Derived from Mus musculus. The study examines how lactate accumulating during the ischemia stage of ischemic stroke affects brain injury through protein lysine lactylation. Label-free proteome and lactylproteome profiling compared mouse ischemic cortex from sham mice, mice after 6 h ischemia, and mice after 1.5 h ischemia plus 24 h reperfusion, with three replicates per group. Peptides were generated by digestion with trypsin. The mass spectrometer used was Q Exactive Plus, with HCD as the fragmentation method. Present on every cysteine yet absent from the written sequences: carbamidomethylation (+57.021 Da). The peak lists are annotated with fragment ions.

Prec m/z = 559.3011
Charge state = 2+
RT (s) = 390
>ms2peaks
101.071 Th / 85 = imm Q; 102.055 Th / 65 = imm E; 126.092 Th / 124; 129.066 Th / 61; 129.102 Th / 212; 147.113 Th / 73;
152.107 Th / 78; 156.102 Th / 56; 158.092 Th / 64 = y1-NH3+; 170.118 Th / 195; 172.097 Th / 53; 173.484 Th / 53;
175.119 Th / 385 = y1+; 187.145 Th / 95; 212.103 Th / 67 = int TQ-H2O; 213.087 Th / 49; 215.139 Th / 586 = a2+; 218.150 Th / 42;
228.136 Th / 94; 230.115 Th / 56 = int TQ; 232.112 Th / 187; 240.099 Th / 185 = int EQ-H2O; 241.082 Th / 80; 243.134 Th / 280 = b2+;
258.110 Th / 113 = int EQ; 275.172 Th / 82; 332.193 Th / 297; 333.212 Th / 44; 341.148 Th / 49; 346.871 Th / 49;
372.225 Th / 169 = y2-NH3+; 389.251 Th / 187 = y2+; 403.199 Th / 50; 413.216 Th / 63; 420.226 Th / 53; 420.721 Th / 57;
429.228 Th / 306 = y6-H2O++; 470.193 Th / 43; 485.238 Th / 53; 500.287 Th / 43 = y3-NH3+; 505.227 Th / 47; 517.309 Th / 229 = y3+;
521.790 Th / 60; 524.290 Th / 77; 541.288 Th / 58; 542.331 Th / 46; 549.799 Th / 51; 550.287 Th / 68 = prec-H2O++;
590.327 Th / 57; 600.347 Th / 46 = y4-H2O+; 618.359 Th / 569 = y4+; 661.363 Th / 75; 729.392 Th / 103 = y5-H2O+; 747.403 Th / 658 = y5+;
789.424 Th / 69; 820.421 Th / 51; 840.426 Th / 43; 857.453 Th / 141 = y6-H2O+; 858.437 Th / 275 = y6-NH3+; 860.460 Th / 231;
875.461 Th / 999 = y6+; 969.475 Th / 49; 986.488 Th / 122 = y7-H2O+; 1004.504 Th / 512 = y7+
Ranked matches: {"IEQETQK[hydroxyisobutyryl]R": 0.90}
Monoisotopic mass: 1116.5775 Da
Protein's organism: Mus musculus
Measured neutral mass: 1116.588 Da